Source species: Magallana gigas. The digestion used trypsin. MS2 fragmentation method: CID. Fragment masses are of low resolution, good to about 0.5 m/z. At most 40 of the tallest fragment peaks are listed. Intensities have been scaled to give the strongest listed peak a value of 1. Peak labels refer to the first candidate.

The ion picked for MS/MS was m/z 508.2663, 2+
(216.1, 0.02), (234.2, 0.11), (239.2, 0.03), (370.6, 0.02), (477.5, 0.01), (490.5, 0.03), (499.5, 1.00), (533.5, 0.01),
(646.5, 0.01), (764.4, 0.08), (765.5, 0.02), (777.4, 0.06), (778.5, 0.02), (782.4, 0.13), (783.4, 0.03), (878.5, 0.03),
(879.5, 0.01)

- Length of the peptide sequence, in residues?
  9 residues.

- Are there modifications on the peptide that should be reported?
  No modifications to list.

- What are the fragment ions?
  234.2 is y2+ +SK, 777.4 is y7+, 878.5 is y8+ +T, 239.2 is b2+ +HT, 782.4 is b7+, 216.1 is y2-H2O+, 764.4 is b7-H2O+, 499.5 is precursor-H2O++, 765.5 is b7-H2O+ 13C, 778.5 is y7+ 13C, 783.4 is b7+ 13C, 879.5 is y8+ 13C

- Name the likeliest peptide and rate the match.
  HTMIIADSK
Confidence: 0.99

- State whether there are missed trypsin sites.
  No missed cleavages.